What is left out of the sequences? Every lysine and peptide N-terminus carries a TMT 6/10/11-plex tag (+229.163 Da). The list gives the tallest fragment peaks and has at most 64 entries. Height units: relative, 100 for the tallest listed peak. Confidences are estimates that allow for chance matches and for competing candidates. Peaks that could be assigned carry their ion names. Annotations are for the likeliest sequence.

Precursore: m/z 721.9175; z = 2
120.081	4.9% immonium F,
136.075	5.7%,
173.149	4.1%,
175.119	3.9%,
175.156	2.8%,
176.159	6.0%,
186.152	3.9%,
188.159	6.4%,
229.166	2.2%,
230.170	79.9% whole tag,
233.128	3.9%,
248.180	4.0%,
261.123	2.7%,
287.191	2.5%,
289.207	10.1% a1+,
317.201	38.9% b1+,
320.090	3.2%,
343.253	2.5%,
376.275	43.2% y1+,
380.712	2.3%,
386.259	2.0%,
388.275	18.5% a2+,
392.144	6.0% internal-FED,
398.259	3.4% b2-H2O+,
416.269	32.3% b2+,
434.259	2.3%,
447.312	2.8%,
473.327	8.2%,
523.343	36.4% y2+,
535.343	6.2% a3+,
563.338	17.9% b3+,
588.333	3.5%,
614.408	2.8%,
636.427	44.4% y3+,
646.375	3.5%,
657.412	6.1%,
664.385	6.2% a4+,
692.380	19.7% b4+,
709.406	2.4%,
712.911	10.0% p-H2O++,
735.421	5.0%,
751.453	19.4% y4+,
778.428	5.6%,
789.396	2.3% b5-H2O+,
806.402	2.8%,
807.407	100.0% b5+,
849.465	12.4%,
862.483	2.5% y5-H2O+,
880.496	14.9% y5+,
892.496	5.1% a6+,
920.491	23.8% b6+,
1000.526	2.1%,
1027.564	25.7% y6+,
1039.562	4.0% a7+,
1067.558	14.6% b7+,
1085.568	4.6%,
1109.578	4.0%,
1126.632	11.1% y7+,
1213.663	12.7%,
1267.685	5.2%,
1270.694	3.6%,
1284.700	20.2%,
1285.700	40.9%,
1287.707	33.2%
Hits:
#1 SVFEDIFK [very high, 99%]
Chemical formula: C63[13C]8H109N11[15N]2O18; Mass error: -1.3 ppm; Share of listed intensity explained: 71%; Backbone bonds with an ion: 7 of 7; From protein: GH08336p (CG7096, Q8MSJ6); Protein positions: 232-239; Protein's organism: Drosophila melanogaster; Measured neutral mass: 1441.820 Da; Order taken from the database: none

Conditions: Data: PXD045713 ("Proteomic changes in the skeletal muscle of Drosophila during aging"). Source species: Drosophila melanogaster. Protease: trypsin. MS/MS on Orbitrap Fusion, fragmentation by HCD.